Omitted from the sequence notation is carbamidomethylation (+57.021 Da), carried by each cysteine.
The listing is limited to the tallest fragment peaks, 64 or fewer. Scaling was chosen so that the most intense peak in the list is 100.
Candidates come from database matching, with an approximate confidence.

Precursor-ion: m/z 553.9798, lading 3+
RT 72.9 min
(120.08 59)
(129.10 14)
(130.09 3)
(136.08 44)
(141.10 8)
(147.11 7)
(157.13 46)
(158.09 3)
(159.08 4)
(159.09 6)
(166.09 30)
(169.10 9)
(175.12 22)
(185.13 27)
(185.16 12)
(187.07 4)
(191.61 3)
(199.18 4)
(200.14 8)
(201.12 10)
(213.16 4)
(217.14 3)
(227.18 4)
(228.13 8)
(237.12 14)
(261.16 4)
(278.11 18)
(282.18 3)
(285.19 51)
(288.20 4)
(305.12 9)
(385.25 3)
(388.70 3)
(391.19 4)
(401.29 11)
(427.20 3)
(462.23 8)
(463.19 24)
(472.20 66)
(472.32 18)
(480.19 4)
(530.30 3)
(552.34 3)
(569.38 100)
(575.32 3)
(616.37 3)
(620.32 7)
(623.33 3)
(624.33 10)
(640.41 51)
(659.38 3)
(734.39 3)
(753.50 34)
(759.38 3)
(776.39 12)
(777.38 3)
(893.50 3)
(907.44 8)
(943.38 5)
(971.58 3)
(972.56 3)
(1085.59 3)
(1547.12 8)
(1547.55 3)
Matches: {"AIYNINSMIAPALLR": "near certain, 99%"}
Calculated monoisotopic mass: 1658.9178 Da
Bonds covered: 12 of 14
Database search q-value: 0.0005
From protein: Enolase (PSYICH_LOCUS1962, A0A9P0CL10)
Neutral mass: 1658.918 Da
Ions assigned:
(120.08 59) [?]
(129.10 14) [?]
(130.09 3) [?]
(136.08 44) [Imm-Y]
(141.10 8) [AP-CO internal]
(147.11 7) [?]
(157.13 46) [a2]
(158.09 3) [y1-NH3]
(159.08 4) [?]
(159.09 6) [?]
(166.09 30) [?]
(169.10 9) [AP internal]
(175.12 22) [y1]
(185.13 27) [b2]
(185.16 12) [?]
(187.07 4) [?]
(191.61 3) [?]
(199.18 4) [LL-CO internal]
(200.14 8) [NI-CO internal]
(201.12 10) [?]
(213.16 4) [?]
(217.14 3) [?]
(227.18 4) [LL internal]
(228.13 8) [NI internal]
(237.12 14) [?]
(261.16 4) [?]
(278.11 18) [YN internal]
(282.18 3) [IAP internal]
(285.19 51) [y5^2+]
(288.20 4) [y2]
(305.12 9) [?]
(385.25 3) [?]
(388.70 3) [?]
(391.19 4) [IYN internal]
(401.29 11) [y3]
(427.20 3) [?]
(462.23 8) [b4]
(463.19 24) [?]
(472.20 66) [?]
(472.32 18) [y4]
(480.19 4) [?]
(530.30 3) [y14^3+]
(552.34 3) [y5-NH3]
(569.38 100) [y5]
(575.32 3) [b5]
(616.37 3) [?]
(620.32 7) [?]
(623.33 3) [?]
(624.33 10) [?]
(640.41 51) [y6]
(659.38 3) [?]
(734.39 3) [?]
(753.50 34) [y7]
(759.38 3) [?]
(776.39 12) [b7]
(777.38 3) [?]
(893.50 3) [?]
(907.44 8) [b8]
(943.38 5) [?]
(971.58 3) [?]
(972.56 3) [?]
(1085.59 3) [?]
(1547.12 8) [?]
(1547.55 3) [?]

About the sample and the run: The sample is from Psylliodes chrysocephalus. The sample: material: whole body, adult females (pool of 4). Proteolysis: trypsin. Instrument: Q Exactive, HCD.